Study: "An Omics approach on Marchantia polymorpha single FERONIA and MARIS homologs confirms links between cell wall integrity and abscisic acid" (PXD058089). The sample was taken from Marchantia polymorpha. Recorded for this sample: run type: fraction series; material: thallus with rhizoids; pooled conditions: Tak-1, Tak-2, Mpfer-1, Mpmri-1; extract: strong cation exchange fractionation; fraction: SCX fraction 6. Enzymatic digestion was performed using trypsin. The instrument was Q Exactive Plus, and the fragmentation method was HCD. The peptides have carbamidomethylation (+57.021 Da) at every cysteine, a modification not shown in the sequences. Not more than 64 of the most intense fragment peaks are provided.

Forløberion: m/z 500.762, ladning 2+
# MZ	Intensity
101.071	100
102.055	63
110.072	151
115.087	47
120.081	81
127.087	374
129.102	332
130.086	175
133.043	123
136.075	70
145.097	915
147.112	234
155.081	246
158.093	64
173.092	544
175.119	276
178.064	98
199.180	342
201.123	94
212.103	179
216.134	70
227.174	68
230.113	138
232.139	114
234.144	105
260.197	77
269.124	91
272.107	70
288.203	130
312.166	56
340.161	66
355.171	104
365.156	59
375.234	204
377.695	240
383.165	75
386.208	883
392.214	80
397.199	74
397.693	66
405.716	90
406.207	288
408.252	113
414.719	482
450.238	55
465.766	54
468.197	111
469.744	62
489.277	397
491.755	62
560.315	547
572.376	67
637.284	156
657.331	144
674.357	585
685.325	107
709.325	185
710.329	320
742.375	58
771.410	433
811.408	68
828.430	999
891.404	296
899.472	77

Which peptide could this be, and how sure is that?
TAGPNANSLR
Confidence in the match: firm, 99%

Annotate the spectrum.
y1 175.119; y2 288.203; y3 375.234; y4 489.277; y5 560.315; y6 674.357; y7 771.410; y7++ 386.208; y8 828.430; y8++ 414.719; y9 899.472; y9++ 450.238; b2 173.092; b3 230.113; y1-NH3 158.093; y6-NH3 657.331; y7-NH3++ 377.695; y8-NH3 811.408; y8-H2O++ 405.716; y8-NH3++ 406.207; b2-H2O 155.081; b3-H2O 212.103; a2 145.097; parent-H2O++ 491.755; int. SL 201.123; int. GPN 269.124; int. AGPN 340.161

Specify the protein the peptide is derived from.
Peroxidase (AXG93_1420s1100, A0A176VWW2), residues 95 to 104.

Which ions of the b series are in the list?
b2 and b3.

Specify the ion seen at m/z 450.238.
Peak m/z 450.238 -> y9++: the last 9 residues (AGPNANSLR), charge 2+.